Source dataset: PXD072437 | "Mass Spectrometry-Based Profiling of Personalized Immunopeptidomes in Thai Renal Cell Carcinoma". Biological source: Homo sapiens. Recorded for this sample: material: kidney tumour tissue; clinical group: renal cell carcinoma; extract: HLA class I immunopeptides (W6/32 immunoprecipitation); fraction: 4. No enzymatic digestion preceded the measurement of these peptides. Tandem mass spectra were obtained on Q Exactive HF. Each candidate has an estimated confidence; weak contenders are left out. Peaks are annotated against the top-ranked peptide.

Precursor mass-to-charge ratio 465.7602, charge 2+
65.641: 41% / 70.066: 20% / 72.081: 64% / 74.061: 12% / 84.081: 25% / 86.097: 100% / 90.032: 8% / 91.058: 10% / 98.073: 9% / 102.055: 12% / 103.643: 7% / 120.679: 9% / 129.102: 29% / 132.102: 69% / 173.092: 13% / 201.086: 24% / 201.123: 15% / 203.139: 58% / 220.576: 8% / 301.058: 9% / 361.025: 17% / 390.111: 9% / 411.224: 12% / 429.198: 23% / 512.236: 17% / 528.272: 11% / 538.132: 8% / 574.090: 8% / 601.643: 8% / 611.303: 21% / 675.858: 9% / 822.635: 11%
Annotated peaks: 86.097 = L/I immonium, 132.102 = y1+, 72.081 = V immonium, 203.139 = y2+, 201.086 = b2+, 429.198 = b4+, 611.303 = b6-H2O+, 201.123 = internal-VT, 173.092 = a2+, 74.061 = T immonium, 102.055 = E immonium, 528.272 = b5+
Match: AEEVVTVAL - 99%
Molecular formula: C41H71N9O15
Monoisotopic mass: 929.5070 Da
Precursor error: -1.2 ppm
Protein match: UBX domain-containing protein 8 (UBXN8, O00124)